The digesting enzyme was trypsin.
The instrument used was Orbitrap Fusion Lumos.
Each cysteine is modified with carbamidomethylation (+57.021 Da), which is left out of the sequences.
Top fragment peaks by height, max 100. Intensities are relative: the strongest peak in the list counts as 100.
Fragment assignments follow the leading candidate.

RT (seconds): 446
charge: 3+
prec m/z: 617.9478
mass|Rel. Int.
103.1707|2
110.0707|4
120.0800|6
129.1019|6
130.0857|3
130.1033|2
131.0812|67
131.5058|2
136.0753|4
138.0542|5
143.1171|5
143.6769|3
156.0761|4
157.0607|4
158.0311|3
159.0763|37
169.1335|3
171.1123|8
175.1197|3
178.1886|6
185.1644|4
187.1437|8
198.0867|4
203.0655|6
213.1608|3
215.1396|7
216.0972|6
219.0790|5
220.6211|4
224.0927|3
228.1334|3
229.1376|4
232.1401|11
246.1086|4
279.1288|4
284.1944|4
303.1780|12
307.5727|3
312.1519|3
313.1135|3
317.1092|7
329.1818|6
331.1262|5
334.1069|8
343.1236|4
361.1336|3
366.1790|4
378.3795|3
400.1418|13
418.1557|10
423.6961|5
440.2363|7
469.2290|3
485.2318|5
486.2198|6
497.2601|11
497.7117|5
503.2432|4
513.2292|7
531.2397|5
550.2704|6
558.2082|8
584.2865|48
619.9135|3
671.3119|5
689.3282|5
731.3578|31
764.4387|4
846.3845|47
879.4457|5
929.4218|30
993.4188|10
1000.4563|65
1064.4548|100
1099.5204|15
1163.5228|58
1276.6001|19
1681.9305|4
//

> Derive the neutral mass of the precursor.
1850.822 Da, which is the difference m/z − 1.00728 multiplied by 3.

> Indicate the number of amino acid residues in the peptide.
A total of 18 residues.

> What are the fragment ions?
1064.45 -> y10 | 131.08 -> a2 | 1000.46 -> y10-CH4SO | 1163.52 -> y11 | 584.29 -> y6 | 846.38 -> y8 | 159.08 -> b2 | 731.36 -> y7 | 929.42 -> y9-CH4SO | 1276.60 -> y12 | 1099.52 -> y11-CH4SO | 303.18 -> y3 | 497.26 -> y5 | 232.14 -> y2 | 418.16 -> internal SDNT | 993.42 -> y9 | 187.14 -> internal TL-CO | 334.11 -> internal AM(ox)D | 558.21 -> b6-H2O | 171.11 -> internal VA | 440.24 -> y4 | 215.14 -> internal TL | 317.11 -> internal SDN | 329.18 -> internal NTL | 216.10 -> internal NT | 120.08 -> Imm-F | 203.07 -> internal SD | 689.33 -> y13^2+ | 423.70 -> y8^2+ | 331.13 -> internal DNT | 143.12 -> internal VA-CO | 219.08 -> internal AM(ox) | 246.11 -> b3 | 185.16 -> internal LV-CO | 198.09 -> internal NT-H2O | 220.62 -> y4^2+ | 343.12 -> b4-H2O | 110.07 -> Imm-H | 366.18 -> y7^2+ | 284.19 -> internal LVA | 175.12 -> y1 | 361.13 -> b4 | 313.11 -> internal DNT-H2O | 213.16 -> internal LV

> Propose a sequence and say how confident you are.
* SASDNTLVAM(ox)DFSGHAGR (99%)